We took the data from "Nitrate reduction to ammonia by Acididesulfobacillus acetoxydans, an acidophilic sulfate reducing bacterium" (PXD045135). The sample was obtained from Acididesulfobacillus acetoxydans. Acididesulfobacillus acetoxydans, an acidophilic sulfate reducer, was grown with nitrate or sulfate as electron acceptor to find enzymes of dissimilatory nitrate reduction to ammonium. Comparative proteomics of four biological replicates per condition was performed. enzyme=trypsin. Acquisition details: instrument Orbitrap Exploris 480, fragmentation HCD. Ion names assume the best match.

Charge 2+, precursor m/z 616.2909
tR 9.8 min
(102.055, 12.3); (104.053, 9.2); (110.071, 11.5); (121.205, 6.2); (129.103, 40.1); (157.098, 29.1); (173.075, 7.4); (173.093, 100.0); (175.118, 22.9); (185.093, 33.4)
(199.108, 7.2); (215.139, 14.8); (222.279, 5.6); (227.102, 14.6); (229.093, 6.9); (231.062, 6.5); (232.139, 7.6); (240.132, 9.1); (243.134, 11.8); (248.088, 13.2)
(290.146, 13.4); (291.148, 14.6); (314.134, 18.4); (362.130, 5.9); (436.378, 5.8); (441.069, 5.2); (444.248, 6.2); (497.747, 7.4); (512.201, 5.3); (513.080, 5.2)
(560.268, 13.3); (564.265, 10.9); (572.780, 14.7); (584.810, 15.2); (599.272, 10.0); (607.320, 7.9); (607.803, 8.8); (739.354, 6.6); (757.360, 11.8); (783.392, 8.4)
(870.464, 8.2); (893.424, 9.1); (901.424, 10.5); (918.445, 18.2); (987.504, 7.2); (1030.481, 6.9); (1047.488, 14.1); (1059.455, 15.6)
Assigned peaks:
y2 248.088
y3 362.130
y8 918.445
y9 1047.488
y10^2 572.780
b2 185.093
b3 314.134
b7 757.360
b8 870.464
y2-NH3 231.062
y8-NH3 901.424
y9-NH3 1030.481
y10-NH3^2 564.265
b5-H2O 512.201
b7-H2O 739.354
a2 157.098
int. SEKV 444.248
imm E 102.055
Sequence: SPESEKVLNND (confidence 90%)
Modifications: none; Elemental formula: C50H82N14O22; Theoretical neutral mass: 1230.5728 Da; Mass error: -4.5 ppm; Matched intensity: 36%; Cleavages seen: 6 of 10; Species: Acididesulfobacillus acetoxydans; Precursor neutral mass: 1230.567 Da; Order not shown by the fragments: S4-V7, N10-D11